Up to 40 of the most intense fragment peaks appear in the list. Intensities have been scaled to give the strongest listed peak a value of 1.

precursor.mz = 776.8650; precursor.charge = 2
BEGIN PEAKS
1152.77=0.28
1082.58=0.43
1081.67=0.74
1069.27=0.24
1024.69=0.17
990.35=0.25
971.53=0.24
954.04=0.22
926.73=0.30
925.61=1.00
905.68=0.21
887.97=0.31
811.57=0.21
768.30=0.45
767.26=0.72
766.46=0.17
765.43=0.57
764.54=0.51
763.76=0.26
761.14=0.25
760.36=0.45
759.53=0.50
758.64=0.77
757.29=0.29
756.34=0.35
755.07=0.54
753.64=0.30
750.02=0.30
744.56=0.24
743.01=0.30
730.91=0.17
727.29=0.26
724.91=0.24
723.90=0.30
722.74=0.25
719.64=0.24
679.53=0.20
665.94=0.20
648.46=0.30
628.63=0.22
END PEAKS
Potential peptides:
* ASELAGVNYTAADDR, 0.90
Mods: none
Formula: C64H101N19O26
Explained intensity: 28%
Backbone bonds with an ion: 6 of 14
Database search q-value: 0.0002
Neutral mass: 1551.715 Da
Residues the ladder does not order: A1-L4, T10-R15
Identified fragments: b7 at 628.63, y6 at 648.46, y7 at 811.57, b9 at 905.68, y8 at 925.61, y8 13C at 926.73, y9 at 1024.69, y10 at 1081.67, y10 13C at 1082.58, y11 at 1152.77

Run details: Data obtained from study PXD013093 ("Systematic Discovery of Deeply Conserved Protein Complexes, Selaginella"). organism=Selaginella moellendorffii. Sample conditions: run type: fraction series; material: green tissue; extract: native protein extract, size exclusion chromatography; fraction: SEC fraction 12. The enzyme used for digestion was trypsin. Tandem mass spectra were obtained on Orbitrap Fusion Lumos. Fragment tolerance: 0.5 m/z.